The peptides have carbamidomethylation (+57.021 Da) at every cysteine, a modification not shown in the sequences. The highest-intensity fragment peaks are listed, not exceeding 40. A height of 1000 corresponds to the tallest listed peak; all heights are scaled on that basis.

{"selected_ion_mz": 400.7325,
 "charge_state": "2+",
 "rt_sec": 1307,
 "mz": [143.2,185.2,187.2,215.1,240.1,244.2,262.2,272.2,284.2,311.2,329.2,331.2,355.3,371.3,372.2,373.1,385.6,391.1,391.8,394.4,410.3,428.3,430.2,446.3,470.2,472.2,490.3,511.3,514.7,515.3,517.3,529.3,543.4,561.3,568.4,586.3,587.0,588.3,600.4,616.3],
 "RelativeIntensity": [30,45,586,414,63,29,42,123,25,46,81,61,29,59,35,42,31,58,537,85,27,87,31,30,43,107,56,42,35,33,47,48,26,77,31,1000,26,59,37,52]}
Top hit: TINTVPR
How sure: 90%
Calculated mass: 799.4552 Da; Precursor mass error: -5.9 ppm; Share of listed intensity explained: 72%; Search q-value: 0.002; From protein: Pyruvate kinase (AB1Y20_006567, A0AB34IXT3); Residues: 550-556; Protein's organism: Prymnesium parvum; Order not fixed by the main ion series: T1-I2, P6-R7
Assigned peaks: 272.2: y2, 371.3: y3, 472.2: y4, 586.3: y5, 215.1: b2, 329.2: b3, 430.2: b4, 529.3: b5, 568.4: y5-18, 311.2: b3-18, 511.3: b5-18, 187.2: a2, 391.8: parent-18(2+)

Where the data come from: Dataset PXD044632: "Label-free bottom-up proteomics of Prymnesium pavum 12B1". Taxon: Prymnesium parvum. Conditions of this sample: strain: 12B1; material: lyophilized cell pellet; extract: tryptic peptides (urea/SDS lysate). The protease here was trypsin. The spectra come from Orbitrap Fusion, and fragmentation was by CID. MS2 resolution: low (0.5 m/z tolerance).